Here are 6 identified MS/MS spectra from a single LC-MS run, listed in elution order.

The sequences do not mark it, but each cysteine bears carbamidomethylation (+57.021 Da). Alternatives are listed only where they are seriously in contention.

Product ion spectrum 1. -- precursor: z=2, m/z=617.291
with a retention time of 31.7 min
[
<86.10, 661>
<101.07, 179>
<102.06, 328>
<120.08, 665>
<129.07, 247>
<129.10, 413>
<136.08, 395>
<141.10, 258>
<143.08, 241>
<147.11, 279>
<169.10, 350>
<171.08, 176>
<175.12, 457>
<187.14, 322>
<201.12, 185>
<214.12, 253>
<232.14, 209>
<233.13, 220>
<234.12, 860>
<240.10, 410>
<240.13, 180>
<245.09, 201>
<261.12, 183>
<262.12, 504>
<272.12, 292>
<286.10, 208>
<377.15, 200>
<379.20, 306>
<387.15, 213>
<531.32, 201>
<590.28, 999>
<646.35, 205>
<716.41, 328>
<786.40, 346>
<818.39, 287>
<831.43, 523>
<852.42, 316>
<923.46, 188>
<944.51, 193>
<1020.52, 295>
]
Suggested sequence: NFDAPVPSSDGK
Confidence: fairly confident, 90%
PTMs: none | Molecular formula: C53H80N14O20 | Bond coverage: 5 of 11 | Protein's organism: Phaeocystis antarctica | Neutral mass: 1232.567 Da
Assignments:
ion	m/z
y6	590.28
a2	234.12
F immonium	120.08
b2	262.12
y1-H2O	129.10
y8	786.40
int. PSS	272.12
y1	147.11
int. PSSD	387.15
b2-NH3	245.09
b3	377.15
Likely also present: TSTLDNATGVVR, charge 2, m/z 617.33; its peaks: y1 175.12, y5 531.32, y7 716.41, y8 831.43, y9 944.51

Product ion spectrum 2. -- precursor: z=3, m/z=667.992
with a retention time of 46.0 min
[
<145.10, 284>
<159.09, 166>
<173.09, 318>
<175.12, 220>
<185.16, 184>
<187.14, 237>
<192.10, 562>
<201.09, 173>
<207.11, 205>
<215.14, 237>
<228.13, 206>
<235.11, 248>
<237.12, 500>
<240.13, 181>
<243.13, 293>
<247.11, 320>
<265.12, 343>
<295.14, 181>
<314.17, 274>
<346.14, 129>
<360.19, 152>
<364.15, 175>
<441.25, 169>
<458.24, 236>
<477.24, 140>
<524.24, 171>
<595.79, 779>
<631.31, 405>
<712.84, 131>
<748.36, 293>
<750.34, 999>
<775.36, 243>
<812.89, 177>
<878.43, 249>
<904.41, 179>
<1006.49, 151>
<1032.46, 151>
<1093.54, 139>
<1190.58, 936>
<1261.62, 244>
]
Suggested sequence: TALNVIDDKQEGDEELGR
Confidence: fairly confident, 90%
PTMs: none | Molecular formula: C82H136N24O34 | Bond coverage: 5 of 17 | Protein's organism: Phaeocystis antarctica | Neutral mass: 2000.954 Da
Assignments:
ion	m/z
b2	173.09
a2	145.10
y7	775.36
y1	175.12
y8	904.41
y9	1032.46

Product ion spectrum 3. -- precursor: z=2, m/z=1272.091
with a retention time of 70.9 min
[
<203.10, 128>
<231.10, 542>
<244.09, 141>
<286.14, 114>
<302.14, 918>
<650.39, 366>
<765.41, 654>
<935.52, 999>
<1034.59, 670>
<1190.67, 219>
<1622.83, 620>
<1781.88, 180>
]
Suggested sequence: TEAVDSCSAGNTCGVVGIDQYIVK
Confidence: fairly confident, 90%
PTMs: only the fixed ones | Molecular formula: C105H171N29O40S2 | Bond coverage: 8 of 23 | Protein's organism: Phaeocystis antarctica | Neutral mass: 2542.167 Da
Assignments:
ion	m/z
y8	935.52
b3	302.14
y9	1034.59
y6	765.41
y15	1622.83
b2	231.10
y5	650.39
y11	1190.67
int. DQ	244.09
a2	203.10
int. AVD	286.14

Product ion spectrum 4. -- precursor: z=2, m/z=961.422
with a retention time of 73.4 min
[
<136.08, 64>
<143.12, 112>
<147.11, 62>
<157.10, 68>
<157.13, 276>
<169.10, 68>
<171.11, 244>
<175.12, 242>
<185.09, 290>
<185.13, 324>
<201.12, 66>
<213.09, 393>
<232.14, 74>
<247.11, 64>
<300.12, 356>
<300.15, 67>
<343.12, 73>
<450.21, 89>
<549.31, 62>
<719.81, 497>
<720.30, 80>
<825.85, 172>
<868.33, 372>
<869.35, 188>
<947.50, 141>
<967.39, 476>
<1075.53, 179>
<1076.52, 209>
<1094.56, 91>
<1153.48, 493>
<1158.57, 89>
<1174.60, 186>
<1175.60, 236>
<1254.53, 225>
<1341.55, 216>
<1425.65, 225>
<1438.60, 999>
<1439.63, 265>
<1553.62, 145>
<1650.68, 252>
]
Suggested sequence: AISPDPSTWVCEESGMR
Confidence: confident, 99%
PTMs: only the fixed ones | Molecular formula: C80H124N22O29S2 | Bond coverage: 11 of 16 | Protein's organism: Phaeocystis antarctica | Neutral mass: 1920.829 Da
Assignments:
ion	m/z
y12	1438.60
y12++	719.81
y9	1153.48
y8	967.39
int. PD	213.09
y7	868.33
int. SPD	300.12
b2	185.13
int. SP	185.09
a2	157.13
y14	1650.68
y1	175.12
y10	1254.53
y11	1341.55
y15++	869.35
y14++	825.85
y13	1553.62
y4	450.21
int. SP-CO	157.10
int. IS	201.12

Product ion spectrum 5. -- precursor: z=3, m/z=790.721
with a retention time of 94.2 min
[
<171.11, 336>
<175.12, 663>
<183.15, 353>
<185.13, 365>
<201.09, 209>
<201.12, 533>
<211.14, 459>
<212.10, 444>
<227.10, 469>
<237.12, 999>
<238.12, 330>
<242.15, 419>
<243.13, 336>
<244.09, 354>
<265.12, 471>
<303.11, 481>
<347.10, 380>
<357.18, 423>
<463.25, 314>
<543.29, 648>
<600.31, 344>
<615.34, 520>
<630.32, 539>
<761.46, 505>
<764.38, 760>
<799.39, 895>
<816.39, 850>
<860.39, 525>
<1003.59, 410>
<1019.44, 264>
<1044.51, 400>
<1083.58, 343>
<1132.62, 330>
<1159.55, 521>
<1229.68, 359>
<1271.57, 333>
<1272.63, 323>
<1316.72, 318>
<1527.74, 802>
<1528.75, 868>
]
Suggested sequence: AACADAGLLPSALDAIEMHGTGTK
Confidence: fairly confident, 90%
PTMs: only the fixed ones | Molecular formula: C99H164N28O35S2 | Bond coverage: 8 of 23 | Protein's organism: Phaeocystis antarctica | Neutral mass: 2369.141 Da
Assignments:
ion	m/z
y15 iso1	1528.75
y15	1527.74
y15++	764.38
y8	860.39
y11	1159.55
b3	303.11
y7-H2O++	357.18
int. AGL	242.15
y10	1044.51
int. CAD	347.10
int. DAG	244.09
y6	600.31
y12	1272.63
y5	463.25

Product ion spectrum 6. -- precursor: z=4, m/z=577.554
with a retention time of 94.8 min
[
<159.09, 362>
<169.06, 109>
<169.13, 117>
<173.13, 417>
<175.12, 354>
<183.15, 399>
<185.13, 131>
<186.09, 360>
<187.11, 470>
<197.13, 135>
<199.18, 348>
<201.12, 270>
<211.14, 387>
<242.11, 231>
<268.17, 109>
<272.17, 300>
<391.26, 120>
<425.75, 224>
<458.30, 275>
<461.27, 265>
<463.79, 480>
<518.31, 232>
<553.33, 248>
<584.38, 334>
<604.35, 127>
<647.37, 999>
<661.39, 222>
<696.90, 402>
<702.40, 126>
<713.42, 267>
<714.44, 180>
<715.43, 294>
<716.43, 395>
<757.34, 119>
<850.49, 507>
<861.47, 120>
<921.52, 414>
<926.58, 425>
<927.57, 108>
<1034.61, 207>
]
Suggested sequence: ANAESLDDVVSTALAHEALKPR
Confidence: confident, 99%
PTMs: none | Molecular formula: C98H163N29O35 | Bond coverage: 12 of 21 | Neutral mass: 2306.187 Da
Assignments:
ion	m/z
y12++	647.37
y7	850.49
int. VS	187.11
int. SL-CO	173.13
y8	921.52
y13++	696.90
b2	186.09
y1	175.12
y5	584.38
y2	272.17
int. SL	201.12
y6	713.42
y8++	461.27
y10++	553.33
y7++	425.75
y9	1034.61
int. AL	185.13
y16++	861.47
b2-NH3	169.06

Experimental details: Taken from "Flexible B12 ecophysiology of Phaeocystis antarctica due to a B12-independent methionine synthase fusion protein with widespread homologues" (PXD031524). Source organism: Phaeocystis antarctica. Tryptic digests of culture proteins; trap and C18 reverse-phase nano-LC (140 min gradient) on a Q Exactive Orbitrap, data-dependent top-10 MS2, label-free. Protein cleavage by trypsin. What were the spectra measured on? Q Exactive.